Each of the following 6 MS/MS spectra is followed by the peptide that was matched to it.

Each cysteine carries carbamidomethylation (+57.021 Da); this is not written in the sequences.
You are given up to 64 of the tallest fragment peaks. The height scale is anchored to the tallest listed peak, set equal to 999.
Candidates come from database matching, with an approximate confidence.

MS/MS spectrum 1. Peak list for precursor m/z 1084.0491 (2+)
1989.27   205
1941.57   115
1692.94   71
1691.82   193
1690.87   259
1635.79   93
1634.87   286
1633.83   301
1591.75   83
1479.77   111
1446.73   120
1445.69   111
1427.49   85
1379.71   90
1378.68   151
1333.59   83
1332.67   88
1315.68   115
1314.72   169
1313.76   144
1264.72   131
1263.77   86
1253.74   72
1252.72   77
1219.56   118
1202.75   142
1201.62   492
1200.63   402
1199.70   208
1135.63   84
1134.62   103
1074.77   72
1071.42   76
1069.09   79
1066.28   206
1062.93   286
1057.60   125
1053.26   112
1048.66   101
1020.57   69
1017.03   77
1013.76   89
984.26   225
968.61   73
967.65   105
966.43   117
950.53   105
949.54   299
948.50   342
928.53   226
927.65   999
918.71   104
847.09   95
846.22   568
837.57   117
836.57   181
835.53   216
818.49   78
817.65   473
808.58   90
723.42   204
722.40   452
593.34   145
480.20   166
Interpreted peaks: 480.20 (y4); 593.34 (y5); 722.40 (y6); 723.42 (y6 M+1); 808.58 (y15-H2O++); 817.65 (y15++); 835.53 (y7); 846.22 (y16++); 927.65 (y17++); 948.50 (y8); 984.26 (y18++); 1134.62 (y10); 1135.63 (y10 M+1); 1201.62 (b12-H2O); 1202.75 (b12-H2O M+1); 1219.56 (b12); 1263.77 (y11); 1332.67 (b13); 1333.59 (b13 M+1); 1378.68 (y12); 1379.71 (y12 M+1); 1445.69 (b14); 1446.73 (b14 M+1); 1479.77 (y13); 1633.83 (y15); 1634.87 (y15 M+1); 1690.87 (y16); 1691.82 (y16 M+1)
Best candidate: EAIYGPGTDESVLIEIFGTR (0.99)
Residues whose order the peaks leave open: E1-A2, P6-G7, S11-V12, F17-R20

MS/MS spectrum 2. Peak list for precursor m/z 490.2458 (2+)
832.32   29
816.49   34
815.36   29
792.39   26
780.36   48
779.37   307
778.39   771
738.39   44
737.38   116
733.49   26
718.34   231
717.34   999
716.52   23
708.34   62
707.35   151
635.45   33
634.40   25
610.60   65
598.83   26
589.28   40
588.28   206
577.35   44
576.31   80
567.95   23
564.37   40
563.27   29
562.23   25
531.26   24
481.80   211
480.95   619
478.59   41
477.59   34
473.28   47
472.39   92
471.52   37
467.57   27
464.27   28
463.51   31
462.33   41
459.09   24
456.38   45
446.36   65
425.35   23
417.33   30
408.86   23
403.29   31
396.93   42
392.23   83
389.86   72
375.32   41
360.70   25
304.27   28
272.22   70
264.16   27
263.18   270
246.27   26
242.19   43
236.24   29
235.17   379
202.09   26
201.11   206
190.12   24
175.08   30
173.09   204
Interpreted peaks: 175.08 (y1); 235.17 (a2); 263.18 (b2); 304.27 (y2); 392.23 (b3); 417.33 (y3); 480.95 (parent-H2O++); 531.26 (y4); 563.27 (b5); 588.28 (y5); 589.28 (y5 M+1); 717.34 (y6); 718.34 (y6 M+1); 816.49 (y7)
Best candidate: YVEGNLER (0.99)
Residues whose order the peaks leave open: none

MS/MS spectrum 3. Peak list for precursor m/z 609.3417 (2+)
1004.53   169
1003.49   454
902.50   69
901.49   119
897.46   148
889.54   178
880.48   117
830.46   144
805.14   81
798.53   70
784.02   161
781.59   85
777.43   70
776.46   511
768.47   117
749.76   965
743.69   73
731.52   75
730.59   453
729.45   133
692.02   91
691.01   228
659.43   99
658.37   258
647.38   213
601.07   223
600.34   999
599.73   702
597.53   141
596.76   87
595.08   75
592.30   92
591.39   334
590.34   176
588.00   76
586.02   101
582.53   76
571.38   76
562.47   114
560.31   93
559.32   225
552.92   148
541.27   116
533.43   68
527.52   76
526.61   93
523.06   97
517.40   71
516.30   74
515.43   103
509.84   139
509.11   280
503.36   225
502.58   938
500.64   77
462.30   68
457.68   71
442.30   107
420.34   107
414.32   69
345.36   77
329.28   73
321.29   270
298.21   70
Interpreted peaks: 321.29 (y3); 329.28 (b3); 414.32 (a4); 420.34 (y4); 442.30 (b4); 502.58 (y9++); 533.43 (y5); 552.92 (y10++); 571.38 (b5); 600.34 (parent-H2O++); 647.38 (y6); 776.46 (y7); 777.43 (y7 M+1); 798.53 (b7); 880.48 (b8-NH3); 889.54 (y8); 897.46 (b8); 1003.49 (y9); 1004.53 (y9 M+1)
Best candidate: LTNLENLVSSK (0.99)
Residues whose order the peaks leave open: S9-K11

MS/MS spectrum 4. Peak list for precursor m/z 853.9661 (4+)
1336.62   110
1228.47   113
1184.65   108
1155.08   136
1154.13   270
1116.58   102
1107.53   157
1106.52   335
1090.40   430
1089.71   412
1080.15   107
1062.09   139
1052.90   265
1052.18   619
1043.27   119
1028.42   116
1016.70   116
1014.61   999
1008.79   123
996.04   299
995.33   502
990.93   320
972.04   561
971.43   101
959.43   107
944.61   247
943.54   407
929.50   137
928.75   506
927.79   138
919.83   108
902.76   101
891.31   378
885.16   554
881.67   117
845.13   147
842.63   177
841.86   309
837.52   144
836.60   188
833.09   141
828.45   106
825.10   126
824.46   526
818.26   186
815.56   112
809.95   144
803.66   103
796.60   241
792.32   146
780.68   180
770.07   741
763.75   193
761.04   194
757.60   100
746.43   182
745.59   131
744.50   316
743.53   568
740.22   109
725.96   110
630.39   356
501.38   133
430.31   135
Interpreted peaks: 430.31 (y4); 501.38 (y5); 630.39 (y6); 743.53 (y7); 744.50 (y7 M+1); 770.07 (b20+++); 796.60 (y21+++); 825.10 (b14++); 828.45 (b7); 928.75 (b24+++); 929.50 (b8); 943.54 (y9); 944.61 (y9 M+1); 995.33 (b26+++); 1014.61 (b27+++); 1052.18 (y28+++ or b28+++); 1089.71 (b29+++); 1106.52 (y10); 1107.53 (y10 M+1); 1154.13 (b20++)
Best candidate: MKDVLQITPHEIKDTLIEMAYSLIEAGLIK (0.99)
Residues whose order the peaks leave open: M1-I7, H10-D14, T15-A20, S22-L23

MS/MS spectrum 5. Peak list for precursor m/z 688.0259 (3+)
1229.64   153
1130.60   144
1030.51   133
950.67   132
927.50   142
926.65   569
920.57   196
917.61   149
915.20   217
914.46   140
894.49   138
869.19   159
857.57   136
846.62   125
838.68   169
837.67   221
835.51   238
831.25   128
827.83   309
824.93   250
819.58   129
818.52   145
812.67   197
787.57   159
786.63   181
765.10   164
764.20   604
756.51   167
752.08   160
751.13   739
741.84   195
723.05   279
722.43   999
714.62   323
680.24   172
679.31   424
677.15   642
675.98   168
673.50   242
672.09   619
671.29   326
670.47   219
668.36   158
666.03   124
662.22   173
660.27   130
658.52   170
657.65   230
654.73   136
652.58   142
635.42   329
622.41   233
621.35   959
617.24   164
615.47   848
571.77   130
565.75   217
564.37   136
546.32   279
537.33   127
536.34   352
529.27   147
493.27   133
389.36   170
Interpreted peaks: 389.36 (y3); 536.34 (y4); 537.33 (y4 M+1); 571.77 (b11++); 635.42 (y5); 668.36 (b7-H2O); 714.62 (b14++); 764.20 (b15++); 837.67 (b16++); 894.49 (b17++); 920.57 (y8)
Best candidate: LGGTIEDTELIDGLVFNQK (0.90)
Residues whose order the peaks leave open: L1-I11, D12-L14, Q18-K19

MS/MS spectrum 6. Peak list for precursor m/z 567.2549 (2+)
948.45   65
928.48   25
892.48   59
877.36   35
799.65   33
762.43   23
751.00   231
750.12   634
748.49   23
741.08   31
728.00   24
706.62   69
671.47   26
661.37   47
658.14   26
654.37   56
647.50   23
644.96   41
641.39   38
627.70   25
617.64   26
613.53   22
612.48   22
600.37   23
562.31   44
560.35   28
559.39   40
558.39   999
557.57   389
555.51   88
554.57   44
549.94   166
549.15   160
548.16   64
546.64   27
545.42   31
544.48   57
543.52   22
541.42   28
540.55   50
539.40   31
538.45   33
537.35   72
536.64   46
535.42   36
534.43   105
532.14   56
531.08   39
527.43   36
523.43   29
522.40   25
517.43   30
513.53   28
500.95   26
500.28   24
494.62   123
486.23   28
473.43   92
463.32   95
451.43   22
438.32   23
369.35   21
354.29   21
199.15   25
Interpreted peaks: 354.29 (b4-H2O); 473.43 (b5); 558.39 (parent-H2O++); 661.37 (y5); 762.43 (y6); 877.36 (y7); 948.45 (y8)
Best candidate: GQADTELDER (0.98)
Residues whose order the peaks leave open: G1-Q2, E6-R10

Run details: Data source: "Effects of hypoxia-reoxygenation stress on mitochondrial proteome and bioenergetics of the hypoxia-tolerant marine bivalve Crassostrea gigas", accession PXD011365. The sample originates from Magallana gigas. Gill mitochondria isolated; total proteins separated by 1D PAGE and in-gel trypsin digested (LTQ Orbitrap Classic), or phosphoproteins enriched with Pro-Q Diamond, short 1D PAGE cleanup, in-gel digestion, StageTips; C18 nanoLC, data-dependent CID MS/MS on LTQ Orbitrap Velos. The protease here was trypsin. Fragment tolerance: 0.5 m/z.